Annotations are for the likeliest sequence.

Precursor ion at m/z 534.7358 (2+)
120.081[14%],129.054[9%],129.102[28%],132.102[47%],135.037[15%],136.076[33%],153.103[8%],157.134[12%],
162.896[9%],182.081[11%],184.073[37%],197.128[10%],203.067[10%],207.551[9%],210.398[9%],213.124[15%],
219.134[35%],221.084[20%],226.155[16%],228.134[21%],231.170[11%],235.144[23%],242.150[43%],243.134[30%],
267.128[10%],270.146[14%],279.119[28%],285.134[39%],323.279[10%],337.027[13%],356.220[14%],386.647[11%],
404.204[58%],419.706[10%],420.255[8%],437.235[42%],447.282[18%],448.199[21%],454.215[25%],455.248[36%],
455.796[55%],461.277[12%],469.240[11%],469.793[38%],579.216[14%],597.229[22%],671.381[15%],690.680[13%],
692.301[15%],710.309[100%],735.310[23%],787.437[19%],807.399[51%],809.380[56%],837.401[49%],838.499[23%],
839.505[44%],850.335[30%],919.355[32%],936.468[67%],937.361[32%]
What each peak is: 132.102 [y1 +L]; 219.134 [y2 +S]; 285.134 [b2 +FH]; 448.199 [b3 +Y]; 735.310 [b6 +GTE]; 850.335 [b7 +D]; 937.361 [b8 +S]; 919.355 [b8-H2O]; 120.081 [imm F]; 136.076 [imm Y]
Likeliest peptide: FHYGTEDSL (prob. 0.99)
Elemental formula: C48H65N11O17 | Monoisotopic mass: 1067.4560 Da | Precursor mass error: +1.0 ppm | Explained intensity: 20% | Protein: Tartrate-resistant acid phosphatase type 5 (ACP5, P13686) | Taxon: Homo sapiens | Neutral mass: 1067.457 Da | Residues whose order the peaks leave open: F1-H2, G4-E6

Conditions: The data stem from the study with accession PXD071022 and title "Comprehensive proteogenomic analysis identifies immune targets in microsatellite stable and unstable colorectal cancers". The sample analysed here came from Homo sapiens. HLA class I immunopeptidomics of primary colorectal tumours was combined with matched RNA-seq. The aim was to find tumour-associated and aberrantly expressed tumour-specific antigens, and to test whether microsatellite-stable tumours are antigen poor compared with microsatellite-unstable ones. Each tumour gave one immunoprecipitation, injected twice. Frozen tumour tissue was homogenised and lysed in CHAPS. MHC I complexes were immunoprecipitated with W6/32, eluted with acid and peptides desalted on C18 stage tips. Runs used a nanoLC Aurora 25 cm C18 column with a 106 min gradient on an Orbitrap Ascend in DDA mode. Conditions of this sample: material: primary tumor tissue (colon); clinical group: colorectal adenocarcinoma; extract: HLA class I peptides (W6/32 immunoprecipitation). Enzyme field: none; sample not digested. Mass spectrometer: Orbitrap Ascend.